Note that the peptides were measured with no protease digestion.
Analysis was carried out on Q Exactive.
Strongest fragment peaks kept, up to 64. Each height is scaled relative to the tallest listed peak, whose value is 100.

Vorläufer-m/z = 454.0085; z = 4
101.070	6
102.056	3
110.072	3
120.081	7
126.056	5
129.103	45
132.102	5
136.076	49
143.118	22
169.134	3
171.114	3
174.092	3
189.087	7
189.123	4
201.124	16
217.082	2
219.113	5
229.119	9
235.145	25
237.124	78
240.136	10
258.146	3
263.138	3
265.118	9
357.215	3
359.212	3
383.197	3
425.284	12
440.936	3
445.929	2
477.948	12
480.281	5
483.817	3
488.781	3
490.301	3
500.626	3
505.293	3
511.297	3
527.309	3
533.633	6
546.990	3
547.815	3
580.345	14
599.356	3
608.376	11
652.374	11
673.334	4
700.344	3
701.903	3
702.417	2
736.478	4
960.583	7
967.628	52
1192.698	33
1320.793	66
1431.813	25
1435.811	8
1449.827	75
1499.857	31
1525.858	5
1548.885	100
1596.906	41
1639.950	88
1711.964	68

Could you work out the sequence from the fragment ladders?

Since the precursor at m/z 454.0085 has charge 4+, its neutral mass is 1812.005 Da.

For the y series, read from the C-terminus and start from water plus a proton (19.018):
y1 132.102: +113.084 = L/I
y2 189.123: +57.021 = G
y4 480.281: +291.158 = a gap, perhaps K + Y
y5 608.376: +128.095 = K
y6 736.478: +128.102 = K
y 1192.698: +456.220 = a gap of unknown composition
y 1320.793: +128.095 = K
y 1449.827: +129.034 = E
y 1548.885: +99.058 = V
y 1711.964: +163.079 = Y
Interval from the last y ion to the full peptide (MH+): 101.05 = T

Sequence with mass gaps: TYVEK[456.220 Da]KK[291.158 Da]GL. Each L may be isoleucine.

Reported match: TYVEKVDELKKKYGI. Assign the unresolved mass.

- VDEL: calculated 456.222, observed 456.220
- KY: calculated 291.158, observed 291.158
Its calculated mass is 1812.003 Da, and the precursor gives 1812.005.

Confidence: 0.99
Assigned peaks: imm. E 102.056; y1 132.102; imm. Y 136.076; y2-H2O 171.114; y2 189.123; internal-VE-CO 201.124; internal-VE 229.119; internal-YV-CO 235.145; a2 237.124; internal-EK-H2O 240.136; internal-EK 258.146; internal-YV 263.138; b2 265.118; internal-VEK 357.215; y7++ 425.284; y11+++ 440.936; y4 480.281; y5 608.376; y11-NH3++ 652.374; y6 736.478; y8-H2O 960.583; y10 1192.698; y11 1320.793; y12-H2O 1431.813; y12 1449.827; y13 1548.885; y14 1711.964